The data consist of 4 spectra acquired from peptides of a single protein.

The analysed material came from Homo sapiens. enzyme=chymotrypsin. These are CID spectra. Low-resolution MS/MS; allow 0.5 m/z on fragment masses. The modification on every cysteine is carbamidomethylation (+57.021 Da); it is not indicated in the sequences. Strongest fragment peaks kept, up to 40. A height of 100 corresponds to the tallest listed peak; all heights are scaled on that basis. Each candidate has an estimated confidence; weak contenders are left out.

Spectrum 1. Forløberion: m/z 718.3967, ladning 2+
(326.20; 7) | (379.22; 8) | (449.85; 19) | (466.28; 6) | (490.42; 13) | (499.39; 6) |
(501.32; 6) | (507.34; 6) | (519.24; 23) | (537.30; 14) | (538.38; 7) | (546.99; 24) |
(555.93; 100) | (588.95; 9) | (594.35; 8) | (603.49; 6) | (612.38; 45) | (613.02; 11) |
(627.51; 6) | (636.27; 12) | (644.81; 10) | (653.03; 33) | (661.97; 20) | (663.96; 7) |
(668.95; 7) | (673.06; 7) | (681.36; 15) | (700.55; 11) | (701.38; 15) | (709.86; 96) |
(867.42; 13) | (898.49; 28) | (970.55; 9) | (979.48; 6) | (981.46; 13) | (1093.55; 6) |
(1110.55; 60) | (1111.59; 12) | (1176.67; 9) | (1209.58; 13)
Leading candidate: VLLPDGKRCHQL (firm)
Peak identities:
(326.20; 7) = b3+ | (379.22; 8) = y3-H2O+ | (449.85; 19) = y7++ | (466.28; 6) = ? | (490.42; 13) = ? | (499.39; 6) = ? |
(501.32; 6) = ? | (507.34; 6) = y8++ | (519.24; 23) = ? | (537.30; 14) = ? | (538.38; 7) = ? | (546.99; 24) = y9-H2O++ |
(555.93; 100) = y9++ | (588.95; 9) = b10++ | (594.35; 8) = ? | (603.49; 6) = y10-H2O++ | (612.38; 45) = y10++ | (613.02; 11) = ? |
(627.51; 6) = ? | (636.27; 12) = ? | (644.81; 10) = ? | (653.03; 33) = b11++ | (661.97; 20) = ? | (663.96; 7) = ? |
(668.95; 7) = y11++ | (673.06; 7) = ? | (681.36; 15) = ? | (700.55; 11) = ? | (701.38; 15) = ? | (709.86; 96) = p-H2O++ |
(867.42; 13) = ? | (898.49; 28) = y7+ | (970.55; 9) = ? | (979.48; 6) = ? | (981.46; 13) = ? | (1093.55; 6) = y9-NH3+ |
(1110.55; 60) = y9+ | (1111.59; 12) = y9+ isotope | (1176.67; 9) = b10+ | (1209.58; 13) = ?

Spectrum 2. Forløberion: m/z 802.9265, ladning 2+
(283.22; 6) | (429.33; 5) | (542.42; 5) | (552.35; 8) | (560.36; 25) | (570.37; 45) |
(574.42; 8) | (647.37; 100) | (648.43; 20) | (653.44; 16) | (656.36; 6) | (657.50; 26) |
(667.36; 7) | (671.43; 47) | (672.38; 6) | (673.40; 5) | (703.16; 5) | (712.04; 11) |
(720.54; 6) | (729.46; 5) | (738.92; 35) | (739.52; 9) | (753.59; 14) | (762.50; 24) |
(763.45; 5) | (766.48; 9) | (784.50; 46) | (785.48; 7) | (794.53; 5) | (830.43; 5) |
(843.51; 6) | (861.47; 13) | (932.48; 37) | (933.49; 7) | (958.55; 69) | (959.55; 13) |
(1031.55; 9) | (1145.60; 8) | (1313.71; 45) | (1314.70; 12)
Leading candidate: KYPANVAVDPVERF (firm)
Peak identities:
(283.22; 6) = ? | (429.33; 5) = ? | (542.42; 5) = ? | (552.35; 8) = ? | (560.36; 25) = ? | (570.37; 45) = ? |
(574.42; 8) = b5+ | (647.37; 100) = y5+ | (648.43; 20) = y5+ isotope | (653.44; 16) = ? | (656.36; 6) = b6-NH3+ | (657.50; 26) = y12++ |
(667.36; 7) = ? | (671.43; 47) = ? | (672.38; 6) = ? | (673.40; 5) = b6+ | (703.16; 5) = ? | (712.04; 11) = ? |
(720.54; 6) = b13++ | (729.46; 5) = ? | (738.92; 35) = y13++ | (739.52; 9) = ? | (753.59; 14) = ? | (762.50; 24) = y6+ |
(763.45; 5) = y6+ isotope | (766.48; 9) = ? | (784.50; 46) = ? | (785.48; 7) = ? | (794.53; 5) = ? | (830.43; 5) = ? |
(843.51; 6) = b8+ | (861.47; 13) = y7+ | (932.48; 37) = y8+ | (933.49; 7) = y8+ isotope | (958.55; 69) = b9+ | (959.55; 13) = b9+ isotope |
(1031.55; 9) = y9+ | (1145.60; 8) = y10+ | (1313.71; 45) = y12+ | (1314.70; 12) = y12+ isotope

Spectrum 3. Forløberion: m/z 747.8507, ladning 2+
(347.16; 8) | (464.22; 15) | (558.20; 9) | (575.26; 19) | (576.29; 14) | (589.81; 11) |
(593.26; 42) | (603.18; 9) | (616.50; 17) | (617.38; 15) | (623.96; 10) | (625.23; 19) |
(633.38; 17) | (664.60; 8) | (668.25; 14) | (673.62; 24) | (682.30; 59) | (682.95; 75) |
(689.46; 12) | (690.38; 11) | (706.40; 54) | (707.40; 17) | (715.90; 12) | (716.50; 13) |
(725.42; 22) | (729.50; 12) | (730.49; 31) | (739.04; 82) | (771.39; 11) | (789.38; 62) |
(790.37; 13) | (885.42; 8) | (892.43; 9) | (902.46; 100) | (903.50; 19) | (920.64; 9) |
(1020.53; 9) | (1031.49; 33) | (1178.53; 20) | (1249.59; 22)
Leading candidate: CDAKQSVIEM[Oxidation]ANL (firm)
Peak identities:
(347.16; 8) = b3+ | (464.22; 15) = y4+ | (558.20; 9) = ? | (575.26; 19) = a5+ or y5-H2O+ | (576.29; 14) = ? | (589.81; 11) = b10++ |
(593.26; 42) = y5+ | (603.18; 9) = b5+ | (616.50; 17) = ? | (617.38; 15) = ? | (623.96; 10) = ? | (625.23; 19) = ? |
(633.38; 17) = ? | (664.60; 8) = ? | (668.25; 14) = ? | (673.62; 24) = ? | (682.30; 59) = b12++ | (682.95; 75) = ? |
(689.46; 12) = ? | (690.38; 11) = ? | (706.40; 54) = y6+ | (707.40; 17) = y6+ isotope | (715.90; 12) = ? | (716.50; 13) = ? |
(725.42; 22) = ? | (729.50; 12) = ? | (730.49; 31) = ? | (739.04; 82) = p-H2O++ | (771.39; 11) = b7-H2O+ | (789.38; 62) = b7+ |
(790.37; 13) = b7+ isotope | (885.42; 8) = b8-NH3+ | (892.43; 9) = y8+ | (902.46; 100) = b8+ | (903.50; 19) = b8+ isotope | (920.64; 9) = ? |
(1020.53; 9) = y9+ | (1031.49; 33) = b9+ | (1178.53; 20) = b10+ | (1249.59; 22) = b11+

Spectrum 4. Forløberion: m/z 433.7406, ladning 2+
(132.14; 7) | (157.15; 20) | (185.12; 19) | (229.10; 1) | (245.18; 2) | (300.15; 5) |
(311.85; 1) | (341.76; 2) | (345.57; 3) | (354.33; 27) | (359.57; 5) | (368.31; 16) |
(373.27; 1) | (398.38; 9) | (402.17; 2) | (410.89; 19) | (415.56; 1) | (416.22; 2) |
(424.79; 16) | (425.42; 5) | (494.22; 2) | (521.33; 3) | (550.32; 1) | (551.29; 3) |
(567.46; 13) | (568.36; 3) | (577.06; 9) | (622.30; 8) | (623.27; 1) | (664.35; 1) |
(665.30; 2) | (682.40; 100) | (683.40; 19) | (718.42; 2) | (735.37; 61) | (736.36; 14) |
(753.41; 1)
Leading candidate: ALDGHQLL (firm)
Peak identities:
(132.14; 7) = y1+ | (157.15; 20) = a2+ | (185.12; 19) = b2+ | (229.10; 1) = ? | (245.18; 2) = y2+ | (300.15; 5) = b3+ |
(311.85; 1) = ? | (341.76; 2) = y6++ | (345.57; 3) = ? | (354.33; 27) = ? | (359.57; 5) = ? | (368.31; 16) = b7++ |
(373.27; 1) = y3+ | (398.38; 9) = y7++ | (402.17; 2) = ? | (410.89; 19) = ? | (415.56; 1) = ? | (416.22; 2) = ? |
(424.79; 16) = p-H2O++ | (425.42; 5) = ? | (494.22; 2) = b5+ | (521.33; 3) = ? | (550.32; 1) = ? | (551.29; 3) = ? |
(567.46; 13) = y5+ | (568.36; 3) = y5+ isotope | (577.06; 9) = ? | (622.30; 8) = b6+ | (623.27; 1) = b6+ isotope | (664.35; 1) = ? |
(665.30; 2) = ? | (682.40; 100) = y6+ | (683.40; 19) = y6+ isotope | (718.42; 2) = b7-NH3+ | (735.37; 61) = b7+ | (736.36; 14) = b7+ isotope |
(753.41; 1) = ?

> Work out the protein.
Pro-epidermal growth factor (EGF, P01133).

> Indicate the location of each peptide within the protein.
KYPANVAVDPVERF (158-171), VLLPDGKRCHQL (387-398), CDAKQSVIEMANL (659-671), ALDGHQLL (782-789).

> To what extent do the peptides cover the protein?
Of the 1207 residues in the protein, the peptides cover 47, or 4%.